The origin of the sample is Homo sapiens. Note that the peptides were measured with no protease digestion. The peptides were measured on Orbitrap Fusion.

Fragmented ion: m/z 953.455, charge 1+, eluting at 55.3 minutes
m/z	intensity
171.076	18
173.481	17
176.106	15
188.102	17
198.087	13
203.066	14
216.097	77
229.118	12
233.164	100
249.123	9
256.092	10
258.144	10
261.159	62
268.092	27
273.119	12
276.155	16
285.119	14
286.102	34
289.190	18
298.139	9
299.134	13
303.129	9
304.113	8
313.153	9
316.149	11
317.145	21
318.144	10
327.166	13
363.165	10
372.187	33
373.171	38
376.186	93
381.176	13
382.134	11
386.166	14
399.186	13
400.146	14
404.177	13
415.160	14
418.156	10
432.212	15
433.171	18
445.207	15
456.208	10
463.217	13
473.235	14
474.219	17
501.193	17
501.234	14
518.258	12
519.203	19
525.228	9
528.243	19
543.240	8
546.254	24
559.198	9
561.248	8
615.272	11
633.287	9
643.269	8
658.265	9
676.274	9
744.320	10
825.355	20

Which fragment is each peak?
276.155 y3+
261.159 b2+
376.186 b3+
463.217 b4+
258.144 y3-H2O+
372.187 y4-H2O+
373.171 y4-NH3+
473.235 y5-H2O+
474.219 y5-NH3+
561.248 y6-NH3+
676.274 y7-NH3+
445.207 b4-H2O+
546.254 b5-H2O+
233.164 a2+
273.119 int(NTG)
285.119 int(STN-H2O)
286.102 int(DST-H2O)
298.139 int(LDS-H2O)
299.134 int(TNT-H2O)
303.129 int(STN)
304.113 int(DST)
316.149 int(LDS)
317.145 int(TNT)
404.177 int(STNT)
418.156 int(DSTN)

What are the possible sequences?
FLDSTNTGV
Match confidence: 0.99
Runners-up: -

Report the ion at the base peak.
The peak at m/z 233.164 is assigned to a2+, which represents the first 2 residues (FL), charge 1+, minus CO.